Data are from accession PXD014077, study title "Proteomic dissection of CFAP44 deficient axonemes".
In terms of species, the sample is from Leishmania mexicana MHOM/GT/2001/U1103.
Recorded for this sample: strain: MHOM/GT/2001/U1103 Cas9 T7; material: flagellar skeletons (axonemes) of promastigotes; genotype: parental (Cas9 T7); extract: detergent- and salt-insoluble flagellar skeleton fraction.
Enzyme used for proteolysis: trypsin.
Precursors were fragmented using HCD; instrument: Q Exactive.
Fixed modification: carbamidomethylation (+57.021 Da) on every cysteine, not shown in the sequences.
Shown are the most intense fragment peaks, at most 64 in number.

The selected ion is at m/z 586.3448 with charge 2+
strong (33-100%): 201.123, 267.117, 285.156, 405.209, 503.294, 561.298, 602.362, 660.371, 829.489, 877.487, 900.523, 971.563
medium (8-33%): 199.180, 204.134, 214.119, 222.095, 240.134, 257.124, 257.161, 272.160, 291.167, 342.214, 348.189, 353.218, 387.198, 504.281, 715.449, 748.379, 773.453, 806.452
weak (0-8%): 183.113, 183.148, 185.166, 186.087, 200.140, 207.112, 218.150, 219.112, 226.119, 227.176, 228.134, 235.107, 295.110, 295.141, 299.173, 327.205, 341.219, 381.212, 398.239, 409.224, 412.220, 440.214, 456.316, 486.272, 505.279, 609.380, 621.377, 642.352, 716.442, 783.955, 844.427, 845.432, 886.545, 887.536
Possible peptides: {"TVAANIVGSLAR": "99%"}
PTMs: none | Formula: C50H90N16O16 | Calculated mass: 1170.6721 Da | Precursor error: +2.5 ppm | Explained intensity: 43% | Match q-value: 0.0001 | Measured neutral mass: 1170.675 Da | Residues whose order the peaks leave open: T1-V2, G8-R12
Marked peaks: 183.113 = b2-H2O | 201.123 = b2 | 257.124 = AAN internal | 272.160 = b3 | 299.173 = ANI internal | 327.205 = NIV internal | 342.214 = y3-NH3 | 398.239 = ANIV internal | 440.214 = b5-NH3 | 486.272 = y5-NH3 | 503.294 = y5 | 602.362 = y6 | 715.449 = y7 | 829.489 = y8 | 900.523 = y9 | 971.563 = y10